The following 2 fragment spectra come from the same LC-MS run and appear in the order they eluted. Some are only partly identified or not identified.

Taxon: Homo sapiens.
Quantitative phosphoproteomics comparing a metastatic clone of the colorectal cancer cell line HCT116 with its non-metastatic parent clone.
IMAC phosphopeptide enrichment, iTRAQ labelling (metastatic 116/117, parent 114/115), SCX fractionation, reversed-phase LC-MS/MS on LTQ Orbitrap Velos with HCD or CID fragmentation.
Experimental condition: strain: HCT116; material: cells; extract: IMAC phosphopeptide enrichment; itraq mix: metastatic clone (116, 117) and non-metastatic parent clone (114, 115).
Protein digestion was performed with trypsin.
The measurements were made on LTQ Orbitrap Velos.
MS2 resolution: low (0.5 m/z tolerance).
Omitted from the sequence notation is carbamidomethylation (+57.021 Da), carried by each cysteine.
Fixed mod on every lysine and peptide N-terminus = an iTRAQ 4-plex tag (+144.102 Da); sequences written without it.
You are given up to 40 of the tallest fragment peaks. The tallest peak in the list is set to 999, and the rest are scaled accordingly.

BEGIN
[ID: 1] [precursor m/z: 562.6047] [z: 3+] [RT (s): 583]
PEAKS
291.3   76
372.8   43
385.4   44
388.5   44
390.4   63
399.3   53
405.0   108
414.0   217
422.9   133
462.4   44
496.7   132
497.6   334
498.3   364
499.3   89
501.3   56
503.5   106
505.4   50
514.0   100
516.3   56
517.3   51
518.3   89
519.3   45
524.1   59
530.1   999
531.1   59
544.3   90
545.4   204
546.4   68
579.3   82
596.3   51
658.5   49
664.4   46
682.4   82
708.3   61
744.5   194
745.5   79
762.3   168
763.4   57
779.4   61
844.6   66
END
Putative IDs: unidentified

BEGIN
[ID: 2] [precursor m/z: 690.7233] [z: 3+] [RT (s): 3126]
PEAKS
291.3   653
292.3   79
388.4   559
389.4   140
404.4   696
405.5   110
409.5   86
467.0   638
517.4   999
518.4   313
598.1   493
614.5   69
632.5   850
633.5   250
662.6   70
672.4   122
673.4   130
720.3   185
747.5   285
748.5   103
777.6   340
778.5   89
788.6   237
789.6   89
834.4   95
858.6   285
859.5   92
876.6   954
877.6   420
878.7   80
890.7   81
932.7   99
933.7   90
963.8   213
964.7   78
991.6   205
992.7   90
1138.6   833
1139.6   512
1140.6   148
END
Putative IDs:
1. KKQDFDEDDILK: confident, 98%
Matched peaks:
y1: 291.3
y2: 404.4
y2 M+1: 405.5
b3++: 409.5
b4++: 467.0
y3: 517.4
y3 M+1: 518.4
b6++: 598.1
y4-H2O: 614.5
y4: 632.5
y4 M+1: 633.5
b7++: 662.6
b8++: 720.3
y5: 747.5
y5 M+1: 748.5
b9++: 777.6
b10++: 834.4
y6: 876.6
y6 M+1: 877.6
b11++: 890.7
b4: 932.7
y7: 991.6
y7 M+1: 992.7
y8: 1138.6
y8 M+1: 1139.6